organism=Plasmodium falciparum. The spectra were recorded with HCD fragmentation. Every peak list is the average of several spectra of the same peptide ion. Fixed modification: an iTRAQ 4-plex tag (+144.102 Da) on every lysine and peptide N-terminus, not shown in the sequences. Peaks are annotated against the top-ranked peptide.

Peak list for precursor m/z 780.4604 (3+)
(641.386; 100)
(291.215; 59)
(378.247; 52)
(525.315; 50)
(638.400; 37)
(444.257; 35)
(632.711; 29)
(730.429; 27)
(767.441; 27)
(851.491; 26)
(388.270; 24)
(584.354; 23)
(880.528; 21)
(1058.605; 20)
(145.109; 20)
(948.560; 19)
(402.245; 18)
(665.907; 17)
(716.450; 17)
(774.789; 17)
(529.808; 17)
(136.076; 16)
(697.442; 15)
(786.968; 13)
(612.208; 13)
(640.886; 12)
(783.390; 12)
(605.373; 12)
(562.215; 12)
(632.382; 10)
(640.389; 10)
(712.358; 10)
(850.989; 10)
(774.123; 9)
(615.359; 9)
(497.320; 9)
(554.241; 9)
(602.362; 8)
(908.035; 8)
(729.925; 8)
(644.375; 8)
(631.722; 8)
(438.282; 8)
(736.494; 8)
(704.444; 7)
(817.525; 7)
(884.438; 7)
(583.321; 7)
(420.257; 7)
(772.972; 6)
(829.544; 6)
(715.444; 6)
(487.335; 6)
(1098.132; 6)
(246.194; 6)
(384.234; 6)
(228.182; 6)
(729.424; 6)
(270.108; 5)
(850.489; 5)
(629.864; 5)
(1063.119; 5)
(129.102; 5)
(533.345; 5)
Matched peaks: 291.215: y1; 378.247: y2; 525.315: y3; 638.400: y4; 767.441: y5; 880.528: y6; 641.386: y8++; 948.560: y12++; 632.711: y12+++; 444.257: b3; 716.450: b4; 829.544: b5; 1058.605: b7; 529.808: b7++; 665.907: b8++; 730.429: b9++; 786.968: b10++; 851.491: b11++; 908.035: b12++; 632.382: y8-H2O++; 774.789: precursor-NH3+++; 384.234: int(KE-H2O); 402.245: int(KE); 615.359: int(DKIN); 644.375: int(KEIE); 145.109: whole tag
Putative IDs:
#1 AIDKINDKEIEIFSK | 99%
Formula: C95[13C]12H179N23[15N]4O30
Intensity explained: 66%
Cleavages seen: 11 of 14